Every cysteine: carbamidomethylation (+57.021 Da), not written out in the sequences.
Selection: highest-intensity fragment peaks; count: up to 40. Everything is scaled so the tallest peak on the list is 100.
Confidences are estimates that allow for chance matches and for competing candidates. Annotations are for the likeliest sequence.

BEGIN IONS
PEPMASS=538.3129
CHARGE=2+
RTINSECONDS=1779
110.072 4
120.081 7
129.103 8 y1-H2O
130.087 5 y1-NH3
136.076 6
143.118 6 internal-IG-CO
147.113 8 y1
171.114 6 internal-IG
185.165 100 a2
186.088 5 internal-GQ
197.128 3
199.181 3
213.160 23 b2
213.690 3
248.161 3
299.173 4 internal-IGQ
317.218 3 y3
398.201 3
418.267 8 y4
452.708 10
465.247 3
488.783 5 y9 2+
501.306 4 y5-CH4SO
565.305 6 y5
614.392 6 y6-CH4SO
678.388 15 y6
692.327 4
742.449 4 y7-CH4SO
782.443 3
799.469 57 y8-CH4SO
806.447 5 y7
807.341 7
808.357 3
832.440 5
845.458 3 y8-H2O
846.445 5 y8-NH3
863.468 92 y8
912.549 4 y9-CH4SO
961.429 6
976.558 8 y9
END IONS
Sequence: VIGQLM[Oxidation]TGLK
Confidence: 99%
Modified residues: oxidation on M6
Theoretical neutral mass: 1074.6107 Da
Bond coverage: 8 of 9
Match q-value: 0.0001
Organism: Danio rerio
Observed mass: 1074.611 Da
Residues whose order the peaks leave open: G8-L9

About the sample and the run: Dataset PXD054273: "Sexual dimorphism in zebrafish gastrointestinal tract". Species sampled: Danio rerio. The sample: material: gastrointestinal tract. Proteins were proteolysed with trypsin. Recorded with HCD fragmentation (instrument: Q Exactive HF).